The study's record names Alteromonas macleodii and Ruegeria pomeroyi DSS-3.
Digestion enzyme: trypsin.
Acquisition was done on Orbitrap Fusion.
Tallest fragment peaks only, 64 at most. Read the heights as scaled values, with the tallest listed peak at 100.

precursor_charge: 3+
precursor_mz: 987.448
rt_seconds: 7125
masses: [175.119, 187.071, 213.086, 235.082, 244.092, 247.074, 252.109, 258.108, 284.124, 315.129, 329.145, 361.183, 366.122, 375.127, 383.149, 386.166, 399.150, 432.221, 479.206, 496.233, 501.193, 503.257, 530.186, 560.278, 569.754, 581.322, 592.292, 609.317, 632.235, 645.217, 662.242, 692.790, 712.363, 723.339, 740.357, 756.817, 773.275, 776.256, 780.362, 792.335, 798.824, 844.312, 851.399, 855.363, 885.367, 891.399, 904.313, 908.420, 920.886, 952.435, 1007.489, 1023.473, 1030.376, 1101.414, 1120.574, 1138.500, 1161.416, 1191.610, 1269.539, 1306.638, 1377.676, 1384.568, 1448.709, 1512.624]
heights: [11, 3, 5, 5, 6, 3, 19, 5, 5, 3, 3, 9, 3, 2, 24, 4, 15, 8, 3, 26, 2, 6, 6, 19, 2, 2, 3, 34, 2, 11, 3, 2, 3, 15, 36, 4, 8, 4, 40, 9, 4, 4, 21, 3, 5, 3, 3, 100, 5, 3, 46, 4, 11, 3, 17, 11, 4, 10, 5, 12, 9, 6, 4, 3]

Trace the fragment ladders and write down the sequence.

The neutral mass is 2959.322 Da for the 3+ precursor at m/z 987.448.

From the C-terminus, the y series, with water plus one proton (19.018) as its origin:
y1 175.119: +156.101 = R
y? 361.183: +186.064 = possibly W, or A + D, or E + G
y? 432.221: +71.038 = A
y? 503.257: +71.036 = A
y? 560.278: +57.021 = G
y? 723.339: +163.061 = Y
y? 780.362: +57.023 = G
y? 851.399: +71.037 = A
y? 908.420: +57.021 = G
y? 1007.489: +99.069 = V
y? 1120.574: +113.085 = L/I
y? 1191.610: +71.036 = A
y? 1306.638: +115.028 = D
y? 1377.676: +71.038 = A
y? 1448.709: +71.033 = A
From the final y ion to the whole peptide (MH+): 1511.62 = a stretch that the mass alone does not identify

b ladder, starting at 1.007 for a proton, read from the N-terminus:
b2 252.109: +251.102 = possibly H + N
b3 383.149: +131.040 = M
b4 496.233: +113.084 = L/I
b5 609.317: +113.084 = L/I
b6 740.357: +131.040 = M
b8 952.435: +212.078 = possibly D + P
b9 1023.473: +71.038 = A
b10 1138.500: +115.027 = D
b11 1269.539: +131.039 = M
b12 1384.568: +115.029 = D
b13 1512.624: +128.056 = Q

What the steps support is (251.102 Da)MLLM(212.078 Da)ADMDQAADALVGAGYGAA(186.064 Da)R; they leave the rest open. L is written for L/I.

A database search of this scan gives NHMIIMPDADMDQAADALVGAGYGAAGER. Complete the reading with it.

The gap of 251.102 is NH, calculated 251.102.
The gap of 212.078 is PD, calculated 212.080.
The gap of 186.064 is GE, calculated 186.064.
Its calculated mass is 2959.326 Da, and the precursor gives 2959.322.

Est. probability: 0.99
Labelled peaks:
175.119,y1
187.071,int(DA)
213.086,int(PD)
235.082,b2-17
244.092,int(DQ)
247.074,int(DM)
252.109,b2
258.108,int(AAD)
284.124,int(PDA)
315.129,int(DQA)
329.145,int(AADA)
361.183,y3
366.122,b3-17
383.149,b3
386.166,int(DQAA)
399.150,int(PDAD)
432.221,y4
479.206,b4-17
496.233,b4
503.257,y5
560.278,y6
569.754,b10^2
581.322,a5
592.292,b5-17
609.317,b5
645.217,int(PDADMD)
692.790,b12^2
712.363,a6
723.339,y7
740.357,b6
756.817,b13^2
780.362,y8
792.335,b14^2
851.399,y9
885.367,b16^2
891.399,y10-17
908.420,y10
920.886,b17^2
952.435,b8
1007.489,y11
1023.473,b9
1120.574,y12
1138.500,b10
1191.610,y13
1269.539,b11
1306.638,y14
1377.676,y15
1384.568,b12
1448.709,y16
1512.624,b13